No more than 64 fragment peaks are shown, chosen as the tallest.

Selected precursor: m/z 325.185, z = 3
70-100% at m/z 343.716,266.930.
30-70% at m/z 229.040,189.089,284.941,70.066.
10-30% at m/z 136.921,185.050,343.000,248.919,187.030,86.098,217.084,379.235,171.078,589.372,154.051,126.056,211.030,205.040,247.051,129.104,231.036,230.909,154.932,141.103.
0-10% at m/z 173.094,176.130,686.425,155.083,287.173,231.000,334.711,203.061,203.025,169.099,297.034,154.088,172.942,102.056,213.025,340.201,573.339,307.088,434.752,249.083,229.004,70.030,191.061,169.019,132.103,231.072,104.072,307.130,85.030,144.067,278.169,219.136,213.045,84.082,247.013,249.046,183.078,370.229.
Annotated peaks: y1 at 132.103, y2 at 219.136, y6 at 589.372, y7 at 686.425, y7++ at 343.716, y8++ at 379.235, b2 at 217.084, y7-H2O++ at 334.711, y8-H2O++ at 370.229, y9-H2O++ at 434.752, a2 at 189.089, internal PGGK at 340.201, immonium P at 70.066, immonium K-NH3 at 84.082, immonium L/I at 86.098, immonium E at 102.056
Best candidate: SEAPGGKKSL
How sure: very high
Competing matches: n/a
Modifications: none; Formula: C41H72N12O15; Share of listed intensity explained: 34%; Cleavages seen: 5 of 9; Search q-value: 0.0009; Residues whose order the peaks leave open: S1-E2, G5-K8

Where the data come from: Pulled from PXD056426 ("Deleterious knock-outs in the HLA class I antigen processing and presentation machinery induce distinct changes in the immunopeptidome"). Sample origin: Homo sapiens. The sample: strain: HAP1; material: cultured cells; extract: HLA class I immunopeptides (W6/32 immunoprecipitation). The spectra come from peptides that were not subjected to protease digestion. Instrument = Q Exactive HF; fragmentation = HCD.